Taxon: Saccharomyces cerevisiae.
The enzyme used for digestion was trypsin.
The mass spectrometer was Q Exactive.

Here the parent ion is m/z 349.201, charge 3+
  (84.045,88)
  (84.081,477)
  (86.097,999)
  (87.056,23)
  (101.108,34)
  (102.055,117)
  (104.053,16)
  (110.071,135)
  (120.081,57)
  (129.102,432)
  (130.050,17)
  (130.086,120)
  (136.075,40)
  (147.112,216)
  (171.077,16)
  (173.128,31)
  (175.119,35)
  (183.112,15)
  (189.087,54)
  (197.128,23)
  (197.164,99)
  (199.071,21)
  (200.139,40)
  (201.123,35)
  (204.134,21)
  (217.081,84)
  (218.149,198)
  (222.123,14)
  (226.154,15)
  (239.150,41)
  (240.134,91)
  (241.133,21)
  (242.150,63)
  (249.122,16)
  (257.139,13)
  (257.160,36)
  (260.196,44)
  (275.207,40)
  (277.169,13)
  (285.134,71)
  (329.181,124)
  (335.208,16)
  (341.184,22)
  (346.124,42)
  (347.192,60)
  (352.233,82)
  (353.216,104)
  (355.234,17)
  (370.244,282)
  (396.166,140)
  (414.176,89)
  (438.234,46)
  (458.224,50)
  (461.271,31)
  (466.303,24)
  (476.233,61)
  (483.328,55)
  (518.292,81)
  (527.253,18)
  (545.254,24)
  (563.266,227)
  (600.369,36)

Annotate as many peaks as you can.
84.045 = imm. E-H2O, 84.081 = imm. K-NH3, 86.097 = imm. L/I, 101.108 = a1, 102.055 = imm. E, 120.081 = b2-H2O^2, 129.102 = y1-H2O, 130.086 = y1-NH3, 147.112 = y1, 189.087 = SE-CO internal, 199.071 = SE-H2O internal, 200.139 = y2-H2O, 201.123 = y2-NH3, 217.081 = SE internal, 218.149 = y2, 239.150 = b2-H2O, 240.134 = b2-NH3, 242.150 = QL internal, 257.160 = b2, 277.169 = b5-NH3^2, 329.181 = y3-H2O, 346.124 = SEE internal, 347.192 = y3, 352.233 = b3-H2O, 353.216 = b3-NH3, 355.234 = QLL internal, 370.244 = b3, 458.224 = y4-H2O, 466.303 = b4-NH3, 476.233 = y4, 483.328 = b4, 545.254 = y5-H2O, 563.266 = y5

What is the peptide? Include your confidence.
KQLLSEEAK (almost certain)

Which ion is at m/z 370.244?
At m/z 370.244: b3, corresponding to the first 3 residues (KQL), charge 1+.

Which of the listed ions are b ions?
b2, b3 and b4.

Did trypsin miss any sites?
The sequence shows 1: after K1.